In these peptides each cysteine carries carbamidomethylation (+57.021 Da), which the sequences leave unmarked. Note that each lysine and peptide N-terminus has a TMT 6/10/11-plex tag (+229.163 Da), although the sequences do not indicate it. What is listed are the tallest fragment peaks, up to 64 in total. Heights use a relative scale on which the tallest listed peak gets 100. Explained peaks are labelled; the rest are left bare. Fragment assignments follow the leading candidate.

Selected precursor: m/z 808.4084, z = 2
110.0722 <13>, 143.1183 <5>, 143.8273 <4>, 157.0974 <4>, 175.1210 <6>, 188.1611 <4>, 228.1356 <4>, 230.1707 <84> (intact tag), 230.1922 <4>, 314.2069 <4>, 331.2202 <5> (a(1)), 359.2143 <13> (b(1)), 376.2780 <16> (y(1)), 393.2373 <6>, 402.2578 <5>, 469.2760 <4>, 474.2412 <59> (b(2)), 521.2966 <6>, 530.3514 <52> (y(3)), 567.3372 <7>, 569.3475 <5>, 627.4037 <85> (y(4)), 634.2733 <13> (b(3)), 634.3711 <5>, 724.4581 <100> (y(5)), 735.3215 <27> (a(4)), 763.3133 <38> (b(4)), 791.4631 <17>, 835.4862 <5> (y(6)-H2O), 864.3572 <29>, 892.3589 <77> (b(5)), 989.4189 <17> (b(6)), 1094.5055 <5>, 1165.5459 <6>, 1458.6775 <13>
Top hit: EDCEEPPPGK (99%)
PTMs: only the fixed ones | Calculated mass: 1614.7965 Da | Precursor mass error: +3.5 ppm | Explained intensity: 79% | Bonds covered: 8 of 9 | Protein match: Sushi domain-containing protein (CFH, A0ABI7ZF47) | Specificity: one end was not made by the enzyme

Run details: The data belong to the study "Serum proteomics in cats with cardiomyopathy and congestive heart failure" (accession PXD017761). Sample from Felis catus. Peptides were produced with trypsin as the protease. The mass spectrometer used for acquisition was Q Exactive.